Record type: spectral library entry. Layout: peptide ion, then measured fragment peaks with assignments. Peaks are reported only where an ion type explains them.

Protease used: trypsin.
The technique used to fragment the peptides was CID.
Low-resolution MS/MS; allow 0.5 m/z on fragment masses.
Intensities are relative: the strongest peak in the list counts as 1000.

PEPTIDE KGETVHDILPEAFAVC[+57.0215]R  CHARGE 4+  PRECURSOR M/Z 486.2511
(253.20, 29) "y4++"
(326.92, 140) "b6++ or y5++"
(335.25, 72) "y2"
(362.48, 24) "y6++"
(505.31, 268) "y4"
(506.28, 69) "y4 isotope"
(545.93, 31) "b10++"
(610.51, 394) "b11++"
(646.10, 1000) "y11++ or b12++"
(719.68, 214) "b13++"
Est. probability: 99%

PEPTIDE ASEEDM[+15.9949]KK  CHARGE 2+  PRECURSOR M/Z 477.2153
(275.18, 151) "y2"
(389.25, 472) "a4 or y6-H2O++"
(398.02, 1000) "y6++"
(666.38, 332) "y5"
(667.31, 119) "y5 isotope"
(679.27, 199) "b6"
(795.49, 156) "y6"
Est. probability: 85%

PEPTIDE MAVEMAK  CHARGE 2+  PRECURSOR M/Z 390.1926
(129.10, 22) "y1-H2O"
(130.12, 58) "y1-NH3"
(147.17, 31) "y1"
(175.14, 177) "a2"
(203.08, 204) "b2"
(302.27, 70) "b3"
(478.29, 198) "y4"
(479.29, 39) "y4 isotope"
(545.30, 52) "b5-NH3"
(546.38, 19) "b5-NH3 isotope"
(562.30, 12) "b5"
(577.33, 1000) "y5"
(578.33, 206) "y5 isotope"
(633.34, 21) "b6"
(634.36, 10) "b6 isotope"
(648.41, 617) "y6"
(649.39, 145) "y6 isotope"
Est. probability: 99%

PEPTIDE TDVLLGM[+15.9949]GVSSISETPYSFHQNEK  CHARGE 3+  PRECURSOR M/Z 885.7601
(316.20, 31) "b3"
(429.34, 39) "b4"
(430.22, 12) "b4 isotope"
(524.39, 23) "b5-H2O"
(542.34, 37) "b5"
(543.31, 12) "b5 isotope"
(575.34, 52) "y9++"
(625.96, 42) "y10++"
(705.50, 21) "y19+++"
(734.05, 53) "y12++"
(743.30, 37) "y20+++"
(927.15, 37) "y16++"
(955.66, 199) "y17++"
(1029.22, 95) "y18++"
(1057.77, 1000) "y19++"
(1058.50, 306) "b11-H2O"
(1114.28, 397) "y20++"
(1149.63, 67) "y9"
(1150.55, 45) "y9 isotope"
(1170.84, 176) "y21++"
(1250.57, 20) "y10"
(1251.61, 12) "y10 isotope"
(1405.81, 17) "b14"
(1466.76, 13) "y12"
Est. probability: 99%